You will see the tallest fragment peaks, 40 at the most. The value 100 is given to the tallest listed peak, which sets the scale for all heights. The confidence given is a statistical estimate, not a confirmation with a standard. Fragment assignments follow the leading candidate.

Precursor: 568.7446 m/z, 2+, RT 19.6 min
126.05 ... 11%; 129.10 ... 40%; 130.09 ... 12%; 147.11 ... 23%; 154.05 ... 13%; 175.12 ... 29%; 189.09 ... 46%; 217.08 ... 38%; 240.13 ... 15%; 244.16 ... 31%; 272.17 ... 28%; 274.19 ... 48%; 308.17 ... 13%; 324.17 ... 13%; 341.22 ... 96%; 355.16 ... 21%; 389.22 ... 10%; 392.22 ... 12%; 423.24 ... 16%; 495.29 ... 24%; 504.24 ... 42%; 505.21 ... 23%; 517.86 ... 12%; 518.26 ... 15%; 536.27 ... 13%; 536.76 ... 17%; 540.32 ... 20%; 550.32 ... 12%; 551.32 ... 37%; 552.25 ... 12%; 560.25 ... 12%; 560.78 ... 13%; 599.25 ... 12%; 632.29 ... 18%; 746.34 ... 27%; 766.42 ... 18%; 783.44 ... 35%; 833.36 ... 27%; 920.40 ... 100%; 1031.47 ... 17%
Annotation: {"175.12": "y1+", "274.19": "y2+", "389.22": "y3+", "518.26": "y4+", "632.29": "y5+", "746.34": "y6+", "833.36": "y7+", "920.40": "y8+", "217.08": "b2+", "189.09": "a2+"}
Sequence: SESSNNEDVR, 0.99
Molecular formula: C42H69N15O22; Share of listed intensity explained: 35%; Backbone bonds with an ion: 8 of 9; Protein: Uncharacterized protein (g.45317, A0A1B6F8L0); Position in protein: 105-114; Measured neutral mass: 1135.475 Da; Order taken from the database: S1-E2

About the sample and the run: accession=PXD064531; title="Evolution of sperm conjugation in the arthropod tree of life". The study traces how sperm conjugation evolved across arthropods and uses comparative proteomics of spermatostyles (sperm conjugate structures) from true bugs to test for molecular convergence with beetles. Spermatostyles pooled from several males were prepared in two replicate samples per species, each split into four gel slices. Sample conditions: organism: Cuerna striata; material: spermatostyles (pooled from several males); extract: SDS-PAGE gel slice, in-gel tryptic digest; fraction: gel slice 2. Digestion was done with trypsin. Instrument = Orbitrap Fusion Lumos.